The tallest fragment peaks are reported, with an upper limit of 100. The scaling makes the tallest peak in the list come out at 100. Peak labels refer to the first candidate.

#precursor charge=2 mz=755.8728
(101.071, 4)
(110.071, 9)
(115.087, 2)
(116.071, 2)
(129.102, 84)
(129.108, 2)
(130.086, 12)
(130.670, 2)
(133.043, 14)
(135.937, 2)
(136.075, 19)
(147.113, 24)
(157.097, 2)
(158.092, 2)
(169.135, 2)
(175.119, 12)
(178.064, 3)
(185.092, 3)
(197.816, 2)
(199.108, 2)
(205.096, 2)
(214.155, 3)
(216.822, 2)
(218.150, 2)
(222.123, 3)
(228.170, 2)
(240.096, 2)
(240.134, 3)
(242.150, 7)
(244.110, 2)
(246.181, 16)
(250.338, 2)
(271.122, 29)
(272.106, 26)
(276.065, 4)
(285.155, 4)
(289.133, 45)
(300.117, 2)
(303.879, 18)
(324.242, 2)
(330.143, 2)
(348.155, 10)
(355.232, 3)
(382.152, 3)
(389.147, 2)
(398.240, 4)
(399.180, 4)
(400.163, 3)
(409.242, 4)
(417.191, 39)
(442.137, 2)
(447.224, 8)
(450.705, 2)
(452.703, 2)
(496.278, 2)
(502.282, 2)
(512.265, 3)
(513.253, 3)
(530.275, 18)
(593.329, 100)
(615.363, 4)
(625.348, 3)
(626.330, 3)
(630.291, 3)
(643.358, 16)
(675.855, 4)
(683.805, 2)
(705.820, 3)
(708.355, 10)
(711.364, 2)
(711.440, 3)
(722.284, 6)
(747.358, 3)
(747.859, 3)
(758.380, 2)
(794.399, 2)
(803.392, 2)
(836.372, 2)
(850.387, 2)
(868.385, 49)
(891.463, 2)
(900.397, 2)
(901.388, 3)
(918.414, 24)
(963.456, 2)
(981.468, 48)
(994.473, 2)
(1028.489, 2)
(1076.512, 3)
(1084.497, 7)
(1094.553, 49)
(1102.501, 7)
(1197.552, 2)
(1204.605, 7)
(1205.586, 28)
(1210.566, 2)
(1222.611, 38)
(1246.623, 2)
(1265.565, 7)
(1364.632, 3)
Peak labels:
101.071: immonium Q
129.102: y1-H2O
130.086: y1-NH3
133.043: a1
136.075: immonium Y
147.113: y1
157.097: PS-CO internal
185.092: PS internal
214.155: QL-CO internal
228.170: y2-H2O
242.150: QL internal
246.181: y2
271.122: b2-H2O
272.106: b2-NH3
276.065: C(+57.02)D internal
289.133: b2
300.117: DPS internal
330.143: PSY-H2O internal
348.155: PSY internal
355.232: QLI internal
389.147: IC(+57.02)D internal
399.180: b3-H2O
400.163: b3-NH3
409.242: y3
417.191: b3
447.224: PSYV internal
450.705: b7-H2O++
496.278: y4
502.282: a4
512.265: b4-H2O
513.253: b4-NH3
530.275: b4
593.329: y5
615.363: a5
625.348: b5-H2O
626.330: b5-NH3
643.358: b5
675.855: y11++
708.355: y6
747.358: p-NH3++
747.859: p-NH3++ M+1
803.392: b6
868.385: y7
900.397: b7-H2O
901.388: b7-NH3
918.414: b7
963.456: y8-H2O
981.468: y8
1084.497: b9-H2O
1094.553: y9
1102.501: b9
1204.605: y10-H2O
1205.586: y10-NH3
1222.611: y10
1265.565: b10
1364.632: b11
Proposed sequence: C(+57.02)KQLIC(+57.02)DPSYVK
Estimated confidence: firm, 99%
PTMs: carbamidomethylation on C1 and carbamidomethylation on C6; Precursor mass error: -0.6 ppm; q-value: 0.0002; From protein: Rab GDP dissociation inhibitor beta (GDI2, P50395); Position in protein: 277-288

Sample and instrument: The specimen is from Homo sapiens. Sample details: material: right atrium biopsy; clinical group: mitral valve regurgitation; fraction: 9. The proteins had been digested by trypsin. These are HCD spectra acquired on Q Exactive.